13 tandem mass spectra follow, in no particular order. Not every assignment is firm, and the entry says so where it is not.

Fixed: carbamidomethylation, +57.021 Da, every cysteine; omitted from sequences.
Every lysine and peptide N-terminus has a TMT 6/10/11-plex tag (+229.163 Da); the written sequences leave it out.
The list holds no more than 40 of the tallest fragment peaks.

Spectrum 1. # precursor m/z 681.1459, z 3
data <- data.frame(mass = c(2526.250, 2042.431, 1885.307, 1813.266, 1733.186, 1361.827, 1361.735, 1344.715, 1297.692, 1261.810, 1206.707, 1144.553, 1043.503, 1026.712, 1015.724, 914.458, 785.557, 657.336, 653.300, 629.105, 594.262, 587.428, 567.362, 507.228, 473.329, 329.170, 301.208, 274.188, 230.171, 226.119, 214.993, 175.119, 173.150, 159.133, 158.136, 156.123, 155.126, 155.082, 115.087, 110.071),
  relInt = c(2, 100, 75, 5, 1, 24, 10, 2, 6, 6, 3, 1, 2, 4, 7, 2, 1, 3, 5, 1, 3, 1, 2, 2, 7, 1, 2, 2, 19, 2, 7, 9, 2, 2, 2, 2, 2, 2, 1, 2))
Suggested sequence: KAKPVKPK
Probability correct: 90%
Peaks accounted for: 473.329 y(2), 1026.712 y(5), 587.428 b(1), 1015.724 b(3), 230.171 tag ion

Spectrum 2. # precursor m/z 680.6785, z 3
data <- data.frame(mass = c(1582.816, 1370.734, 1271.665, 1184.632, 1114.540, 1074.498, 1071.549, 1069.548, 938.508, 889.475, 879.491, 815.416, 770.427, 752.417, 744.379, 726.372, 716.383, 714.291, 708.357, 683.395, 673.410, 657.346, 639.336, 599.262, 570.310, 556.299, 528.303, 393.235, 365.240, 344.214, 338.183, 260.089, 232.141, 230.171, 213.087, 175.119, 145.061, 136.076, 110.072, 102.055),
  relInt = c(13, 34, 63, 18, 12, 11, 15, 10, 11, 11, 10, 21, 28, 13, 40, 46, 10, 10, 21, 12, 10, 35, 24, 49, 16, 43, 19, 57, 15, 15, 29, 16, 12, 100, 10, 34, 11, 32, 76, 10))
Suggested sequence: NPEISHM[Oxidation]LNNPELMR
Probability correct: 65%
Could also be: NPEISHMLNNPELM[Oxidation]R (confidence 25%)
Localization is not certain.
Peaks accounted for, taking the likeliest candidate: 175.119 y(1), 344.214 b(1), 570.310 b(3), 683.395 b(4), 770.427 b(5), 1069.548 y(9)-CH4SO, 752.417 b(5)-H2O, 889.475 b(6)-H2O, 338.183 ISH internal, 102.055 imm(E), 110.072 imm(H), 230.171 tag ion

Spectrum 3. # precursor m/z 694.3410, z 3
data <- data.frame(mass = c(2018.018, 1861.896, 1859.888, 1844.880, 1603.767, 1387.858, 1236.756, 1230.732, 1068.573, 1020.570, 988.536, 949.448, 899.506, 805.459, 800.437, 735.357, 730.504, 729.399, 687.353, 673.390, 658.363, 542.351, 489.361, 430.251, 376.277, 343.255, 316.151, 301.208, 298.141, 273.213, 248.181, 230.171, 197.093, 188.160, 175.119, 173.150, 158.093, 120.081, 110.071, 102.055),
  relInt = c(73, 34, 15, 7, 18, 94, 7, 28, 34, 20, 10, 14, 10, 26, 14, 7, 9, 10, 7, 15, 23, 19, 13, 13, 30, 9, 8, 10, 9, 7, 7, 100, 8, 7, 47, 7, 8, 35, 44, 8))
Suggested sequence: M[Oxidation]TGSEFDFEEMKR
Probability correct: 90%
Peaks accounted for: 175.119 y(1), 1068.573 y(6), 1603.767 y(11), 158.093 y(1)-NH3, 687.353 b(5)-CH4SO, 949.448 b(7)-CH4SO, 102.055 imm(E), 120.081 imm(F), 230.171 tag ion

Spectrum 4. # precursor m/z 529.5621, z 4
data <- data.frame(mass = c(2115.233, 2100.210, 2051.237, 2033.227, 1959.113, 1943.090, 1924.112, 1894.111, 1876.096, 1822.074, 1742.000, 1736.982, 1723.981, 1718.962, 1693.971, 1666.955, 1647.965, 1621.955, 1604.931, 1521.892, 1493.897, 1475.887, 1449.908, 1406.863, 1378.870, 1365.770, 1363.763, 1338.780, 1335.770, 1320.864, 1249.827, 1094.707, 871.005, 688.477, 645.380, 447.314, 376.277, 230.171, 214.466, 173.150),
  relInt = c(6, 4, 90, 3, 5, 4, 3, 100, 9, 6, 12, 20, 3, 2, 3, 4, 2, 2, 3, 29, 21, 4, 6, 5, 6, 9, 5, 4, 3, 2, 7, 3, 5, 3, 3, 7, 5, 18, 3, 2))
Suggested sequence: EKGKFEDM[Oxidation]AK
Probability correct: 90%
Peaks accounted for: 376.277 y(1), 447.314 y(2), 1406.863 b(6), 1521.892 b(7), 645.380 y(4)-CH4SO, 1335.770 y(8)-CH4SO, 1604.931 b(8)-CH4SO, 688.477 a(2), 1378.870 a(6), 1493.897 a(7), 2115.233 parent, 230.171 tag ion

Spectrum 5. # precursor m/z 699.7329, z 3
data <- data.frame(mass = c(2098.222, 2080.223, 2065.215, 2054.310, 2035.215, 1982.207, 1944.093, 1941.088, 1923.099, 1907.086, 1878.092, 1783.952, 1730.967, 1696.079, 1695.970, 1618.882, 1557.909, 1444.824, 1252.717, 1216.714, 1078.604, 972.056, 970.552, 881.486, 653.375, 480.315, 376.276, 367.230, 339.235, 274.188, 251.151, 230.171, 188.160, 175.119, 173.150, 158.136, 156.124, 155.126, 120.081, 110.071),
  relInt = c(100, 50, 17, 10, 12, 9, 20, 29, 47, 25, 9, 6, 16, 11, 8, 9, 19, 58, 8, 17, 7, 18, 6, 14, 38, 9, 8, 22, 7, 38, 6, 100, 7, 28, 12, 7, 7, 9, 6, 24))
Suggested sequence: HLYTKDIDIHEVR
Probability correct: 99%
Peaks accounted for: 175.119 y(1), 274.188 y(2), 653.375 y(5), 881.486 y(7), 1730.967 y(12), 367.230 b(1), 480.315 b(2), 1216.714 b(6), 1444.824 b(8), 1557.909 b(9), 339.235 a(1), 110.071 imm(H), 230.171 tag ion

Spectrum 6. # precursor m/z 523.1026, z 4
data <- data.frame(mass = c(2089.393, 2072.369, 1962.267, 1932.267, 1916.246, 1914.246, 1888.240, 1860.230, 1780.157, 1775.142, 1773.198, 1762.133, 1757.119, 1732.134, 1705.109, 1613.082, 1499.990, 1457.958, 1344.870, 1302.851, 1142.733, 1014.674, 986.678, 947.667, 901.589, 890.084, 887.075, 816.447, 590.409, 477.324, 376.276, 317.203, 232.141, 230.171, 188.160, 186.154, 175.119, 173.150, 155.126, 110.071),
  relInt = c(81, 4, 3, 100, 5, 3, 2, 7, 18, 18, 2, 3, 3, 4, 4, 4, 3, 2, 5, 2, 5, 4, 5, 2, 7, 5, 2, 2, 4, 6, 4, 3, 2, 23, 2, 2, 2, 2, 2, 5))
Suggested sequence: SIKNIQKITK
Probability correct: 90%
Peaks accounted for: 376.276 y(1), 477.324 y(2), 590.409 y(3), 947.667 y(4), 1302.851 y(7), 1773.198 y(9), 317.203 b(1), 901.589 b(4), 1014.674 b(5), 1142.733 b(6), 1499.990 b(7), 1613.082 b(8), 986.678 a(5), 2089.393 parent, 230.171 tag ion

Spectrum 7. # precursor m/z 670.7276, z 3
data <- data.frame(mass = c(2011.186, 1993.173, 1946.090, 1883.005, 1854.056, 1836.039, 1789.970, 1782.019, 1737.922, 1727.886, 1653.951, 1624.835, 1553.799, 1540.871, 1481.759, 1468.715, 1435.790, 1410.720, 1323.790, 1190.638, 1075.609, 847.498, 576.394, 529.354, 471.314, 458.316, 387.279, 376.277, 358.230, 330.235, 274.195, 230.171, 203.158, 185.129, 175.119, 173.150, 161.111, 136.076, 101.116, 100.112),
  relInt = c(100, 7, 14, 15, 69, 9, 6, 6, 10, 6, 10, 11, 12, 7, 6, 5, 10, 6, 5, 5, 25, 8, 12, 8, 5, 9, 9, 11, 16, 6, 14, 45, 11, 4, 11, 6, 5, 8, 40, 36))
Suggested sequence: QLSESSTKDSLK
Probability correct: 90%
Peaks accounted for: 376.277 y(1), 576.394 y(3), 1323.790 y(8), 358.230 b(1), 471.314 b(2), 330.235 a(1), 230.171 tag ion

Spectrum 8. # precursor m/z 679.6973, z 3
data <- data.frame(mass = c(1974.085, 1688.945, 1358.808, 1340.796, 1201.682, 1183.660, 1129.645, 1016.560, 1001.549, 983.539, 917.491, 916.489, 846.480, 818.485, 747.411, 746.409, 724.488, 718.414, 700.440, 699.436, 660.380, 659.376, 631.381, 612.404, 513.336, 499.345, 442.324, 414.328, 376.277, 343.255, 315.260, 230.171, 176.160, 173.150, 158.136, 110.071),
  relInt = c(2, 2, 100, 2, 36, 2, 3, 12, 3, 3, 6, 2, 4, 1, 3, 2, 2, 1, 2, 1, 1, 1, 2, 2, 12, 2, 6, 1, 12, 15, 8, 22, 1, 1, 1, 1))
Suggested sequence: KHIM[Oxidation]GQNVADYMR
Probability correct: 30%
Could also be: KHIMGQNVADYM[Oxidation]R (confidence 30%); something unlisted (confidence 40%)
Localization is not certain.
Peaks accounted for, taking the likeliest candidate: 724.488 b(2), 718.414 b(9)-H2O²⁺, 110.071 imm(H), 230.171 tag ion

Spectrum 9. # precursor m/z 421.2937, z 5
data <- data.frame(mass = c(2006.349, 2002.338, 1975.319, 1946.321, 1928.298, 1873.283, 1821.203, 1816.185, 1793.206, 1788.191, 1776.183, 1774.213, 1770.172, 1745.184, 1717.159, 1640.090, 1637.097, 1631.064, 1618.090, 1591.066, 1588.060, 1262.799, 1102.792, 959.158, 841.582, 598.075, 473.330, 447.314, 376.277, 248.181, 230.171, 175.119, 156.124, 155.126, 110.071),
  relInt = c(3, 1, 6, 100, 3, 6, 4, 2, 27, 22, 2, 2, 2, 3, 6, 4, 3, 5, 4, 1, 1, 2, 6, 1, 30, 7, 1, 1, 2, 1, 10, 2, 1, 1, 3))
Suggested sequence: RKIIGVFKPK
Probability correct: 45%
Could also be: something unlisted (confidence 55%)
Peaks accounted for: 376.277 y(1), 473.330 y(2), 1717.159 y(9), 230.171 tag ion

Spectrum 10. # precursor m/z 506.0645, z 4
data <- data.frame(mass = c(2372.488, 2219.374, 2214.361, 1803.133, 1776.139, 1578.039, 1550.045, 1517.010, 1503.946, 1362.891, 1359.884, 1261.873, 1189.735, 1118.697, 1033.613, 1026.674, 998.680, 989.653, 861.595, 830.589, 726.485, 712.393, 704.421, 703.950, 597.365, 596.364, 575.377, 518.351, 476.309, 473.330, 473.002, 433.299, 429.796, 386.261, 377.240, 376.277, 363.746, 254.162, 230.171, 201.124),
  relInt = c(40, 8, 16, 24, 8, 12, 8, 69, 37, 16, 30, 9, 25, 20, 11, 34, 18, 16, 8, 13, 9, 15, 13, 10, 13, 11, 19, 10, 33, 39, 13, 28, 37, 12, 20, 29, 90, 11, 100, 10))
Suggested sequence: unassigned

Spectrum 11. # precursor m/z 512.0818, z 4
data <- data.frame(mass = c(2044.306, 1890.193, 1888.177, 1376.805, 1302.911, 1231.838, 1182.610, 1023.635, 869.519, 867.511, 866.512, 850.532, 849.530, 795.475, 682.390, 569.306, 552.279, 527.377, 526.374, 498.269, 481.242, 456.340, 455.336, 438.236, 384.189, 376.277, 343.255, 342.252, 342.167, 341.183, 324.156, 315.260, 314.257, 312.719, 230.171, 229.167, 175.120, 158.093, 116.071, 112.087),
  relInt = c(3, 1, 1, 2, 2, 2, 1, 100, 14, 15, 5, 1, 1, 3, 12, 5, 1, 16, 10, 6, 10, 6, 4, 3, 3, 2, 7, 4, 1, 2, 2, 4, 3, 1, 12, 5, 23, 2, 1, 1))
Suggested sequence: SKKLSVPASVVSR
Probability correct: 60%
Could also be: something unlisted (confidence 40%)
Peaks accounted for: 175.120 y(1), 1231.838 b(5), 158.093 y(1)-NH3, 112.087 imm(R-NH3), 230.171 tag ion

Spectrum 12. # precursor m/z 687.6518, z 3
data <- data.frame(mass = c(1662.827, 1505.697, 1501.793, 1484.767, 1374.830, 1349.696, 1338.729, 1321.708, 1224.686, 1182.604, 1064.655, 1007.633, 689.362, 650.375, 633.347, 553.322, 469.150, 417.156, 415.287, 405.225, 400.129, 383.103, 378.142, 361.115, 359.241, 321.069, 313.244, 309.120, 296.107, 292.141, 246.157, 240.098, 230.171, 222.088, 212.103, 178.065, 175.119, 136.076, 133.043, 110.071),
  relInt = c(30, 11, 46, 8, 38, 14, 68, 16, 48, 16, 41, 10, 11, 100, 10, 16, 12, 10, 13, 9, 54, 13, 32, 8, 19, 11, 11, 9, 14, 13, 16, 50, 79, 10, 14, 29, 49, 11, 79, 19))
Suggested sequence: no reliable match

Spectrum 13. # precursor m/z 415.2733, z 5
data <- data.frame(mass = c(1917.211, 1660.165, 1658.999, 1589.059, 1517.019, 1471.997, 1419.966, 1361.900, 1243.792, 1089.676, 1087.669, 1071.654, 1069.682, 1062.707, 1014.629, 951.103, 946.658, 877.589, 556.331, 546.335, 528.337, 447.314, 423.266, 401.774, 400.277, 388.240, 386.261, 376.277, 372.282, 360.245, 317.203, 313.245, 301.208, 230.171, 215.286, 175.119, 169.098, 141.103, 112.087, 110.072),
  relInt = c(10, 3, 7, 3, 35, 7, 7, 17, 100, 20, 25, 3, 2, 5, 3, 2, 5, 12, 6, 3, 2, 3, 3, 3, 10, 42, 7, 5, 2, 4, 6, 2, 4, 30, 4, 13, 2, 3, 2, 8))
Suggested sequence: unassigned

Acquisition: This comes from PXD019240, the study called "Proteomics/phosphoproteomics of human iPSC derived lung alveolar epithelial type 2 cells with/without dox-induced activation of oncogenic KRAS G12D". Origin (species): Homo sapiens. Digest: trypsin. Measured on Q Exactive HF-X. These are deconvoluted peaks, so an ion of higher charge, the precursor included, can appear at its 1+ m/z.